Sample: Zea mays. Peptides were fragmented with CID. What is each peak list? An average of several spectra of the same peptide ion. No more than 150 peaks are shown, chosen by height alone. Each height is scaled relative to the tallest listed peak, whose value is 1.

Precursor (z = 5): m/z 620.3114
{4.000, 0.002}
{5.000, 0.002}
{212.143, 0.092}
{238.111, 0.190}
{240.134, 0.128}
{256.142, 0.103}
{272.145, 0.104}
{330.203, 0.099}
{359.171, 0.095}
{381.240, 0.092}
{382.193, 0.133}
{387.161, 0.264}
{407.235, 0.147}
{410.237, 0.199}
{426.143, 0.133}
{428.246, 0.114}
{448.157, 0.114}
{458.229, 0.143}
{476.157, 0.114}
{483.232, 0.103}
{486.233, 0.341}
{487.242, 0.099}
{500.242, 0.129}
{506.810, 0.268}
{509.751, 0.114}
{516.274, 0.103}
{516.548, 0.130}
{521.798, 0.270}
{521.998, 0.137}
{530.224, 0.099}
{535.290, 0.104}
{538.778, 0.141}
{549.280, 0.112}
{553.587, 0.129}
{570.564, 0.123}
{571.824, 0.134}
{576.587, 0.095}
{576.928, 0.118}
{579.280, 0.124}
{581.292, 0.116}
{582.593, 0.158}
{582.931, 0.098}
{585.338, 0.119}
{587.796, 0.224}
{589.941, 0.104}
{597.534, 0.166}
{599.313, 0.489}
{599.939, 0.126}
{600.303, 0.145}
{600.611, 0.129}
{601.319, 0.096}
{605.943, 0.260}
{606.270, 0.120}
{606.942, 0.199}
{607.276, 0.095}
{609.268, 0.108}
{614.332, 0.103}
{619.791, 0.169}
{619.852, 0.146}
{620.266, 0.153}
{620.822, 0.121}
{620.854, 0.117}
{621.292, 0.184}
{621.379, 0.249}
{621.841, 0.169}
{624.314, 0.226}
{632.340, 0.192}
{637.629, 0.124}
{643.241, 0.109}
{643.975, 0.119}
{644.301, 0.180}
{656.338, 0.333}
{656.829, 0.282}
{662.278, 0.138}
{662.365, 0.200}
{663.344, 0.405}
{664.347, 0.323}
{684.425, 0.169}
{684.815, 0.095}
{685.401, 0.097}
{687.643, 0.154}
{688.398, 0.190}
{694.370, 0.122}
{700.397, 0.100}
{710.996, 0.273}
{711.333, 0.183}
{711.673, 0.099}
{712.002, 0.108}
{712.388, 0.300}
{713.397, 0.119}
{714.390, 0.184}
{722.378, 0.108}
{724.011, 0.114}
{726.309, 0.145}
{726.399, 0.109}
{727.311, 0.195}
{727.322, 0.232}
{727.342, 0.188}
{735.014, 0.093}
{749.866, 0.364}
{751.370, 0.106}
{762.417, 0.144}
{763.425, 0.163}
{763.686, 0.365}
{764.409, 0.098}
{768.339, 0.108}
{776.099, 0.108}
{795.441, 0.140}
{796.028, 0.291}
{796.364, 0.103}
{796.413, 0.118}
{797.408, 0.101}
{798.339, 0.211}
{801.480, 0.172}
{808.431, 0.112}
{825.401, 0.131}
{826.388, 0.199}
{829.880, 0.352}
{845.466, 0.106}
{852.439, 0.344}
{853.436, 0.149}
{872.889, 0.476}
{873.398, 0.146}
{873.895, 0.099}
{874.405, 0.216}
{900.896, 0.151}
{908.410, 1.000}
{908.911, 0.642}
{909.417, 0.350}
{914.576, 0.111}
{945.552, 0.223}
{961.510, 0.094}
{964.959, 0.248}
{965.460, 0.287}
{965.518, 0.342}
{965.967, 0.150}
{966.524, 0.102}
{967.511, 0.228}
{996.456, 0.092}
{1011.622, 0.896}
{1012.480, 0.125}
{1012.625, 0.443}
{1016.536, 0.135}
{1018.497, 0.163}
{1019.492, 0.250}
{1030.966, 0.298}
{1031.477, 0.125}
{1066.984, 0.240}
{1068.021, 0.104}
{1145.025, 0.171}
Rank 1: VPSAMLLPSAAMIASC[Carbamidomethyl]WHRPPSHAEQPR (confidence 90%)
Molecular formula: C135H213N41O37S3; Calculated mass: 3096.5208 Da; Order not fixed by the main ion series: V1-M5, S9-A10, A11-M12, S15-W17, P20-H23, A24-R28
What each peak is: int PSAM at 387.161, a5 at 458.229, b5 at 486.233, b5 isotope at 487.242, int PSAML at 500.242, y9++ at 509.751, y10-NH3++ at 579.280, b6-H2O at 581.292, y10++ at 587.796, b6 at 599.313, y5 at 600.303, y15+++ at 605.943, y15+++ isotope at 606.270, y11++ at 656.338, y11++ isotope at 656.829, b7-H2O at 694.370, y18+++ at 710.996, y18+++ isotope at 711.333, y18+++ 2nd isotope at 711.673, y18+++ 3rd isotope at 712.002, b7 at 712.388, b7 isotope at 713.397, y20+++ at 763.686, y21+++ at 796.028, y21+++ isotope at 796.364, y14++ at 872.889, y14++ isotope at 873.398, y14++ 2nd isotope at 873.895, y15++ at 908.410, y15++ isotope at 908.911, y15++ 2nd isotope at 909.417, y16++ at 964.959, y16++ isotope at 965.460, y16++ 2nd isotope at 965.967, b10 at 967.511, y9 at 1018.497, y20++ at 1145.025